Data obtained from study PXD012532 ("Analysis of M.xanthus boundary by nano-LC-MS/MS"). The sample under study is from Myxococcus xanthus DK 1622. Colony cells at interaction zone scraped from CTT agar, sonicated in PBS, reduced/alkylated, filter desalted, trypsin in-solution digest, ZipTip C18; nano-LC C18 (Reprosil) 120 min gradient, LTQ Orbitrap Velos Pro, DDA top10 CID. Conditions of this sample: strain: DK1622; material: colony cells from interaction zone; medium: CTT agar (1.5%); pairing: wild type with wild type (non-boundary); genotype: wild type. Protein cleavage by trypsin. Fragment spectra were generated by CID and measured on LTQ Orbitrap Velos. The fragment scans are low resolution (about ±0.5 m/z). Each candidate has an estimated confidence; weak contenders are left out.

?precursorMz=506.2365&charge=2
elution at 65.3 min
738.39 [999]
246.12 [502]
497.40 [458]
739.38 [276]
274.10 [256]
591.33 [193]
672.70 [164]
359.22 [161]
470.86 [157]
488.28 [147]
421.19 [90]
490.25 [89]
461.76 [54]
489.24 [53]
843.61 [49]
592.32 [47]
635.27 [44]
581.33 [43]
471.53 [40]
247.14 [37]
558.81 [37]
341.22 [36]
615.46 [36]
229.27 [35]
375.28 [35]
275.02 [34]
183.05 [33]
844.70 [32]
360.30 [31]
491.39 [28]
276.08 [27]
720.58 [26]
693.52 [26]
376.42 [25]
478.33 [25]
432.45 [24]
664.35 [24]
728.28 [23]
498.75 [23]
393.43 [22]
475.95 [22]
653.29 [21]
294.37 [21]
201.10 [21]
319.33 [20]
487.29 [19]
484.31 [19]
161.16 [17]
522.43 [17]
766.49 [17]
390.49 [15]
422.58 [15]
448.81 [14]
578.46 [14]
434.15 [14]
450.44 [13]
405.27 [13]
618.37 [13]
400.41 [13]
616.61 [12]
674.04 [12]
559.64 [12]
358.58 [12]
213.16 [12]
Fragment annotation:
y3: 359.22
y4: 490.25
y5: 591.33
y6: 738.39
b2: 274.10
b3: 421.19
b5: 653.29
y3-18: 341.22
b5-18: 635.27
a2: 246.12
p-18^2: 497.40
y3 isotope: 360.30
y4 isotope: 491.39
y5 isotope: 592.32
y6 isotope: 739.38
Best candidate: C(cam)IFTMPDK
Conf.: 99%
Alternative assignments: none
Molecular formula: C44H70N10O13S2 | Intensity explained: 67% | From protein: Cystathionine beta-synthase (MXAN_2041, Q1DAQ3) | Residues: 90-97 | Stretches of unproven order: C1-I2, P6-K8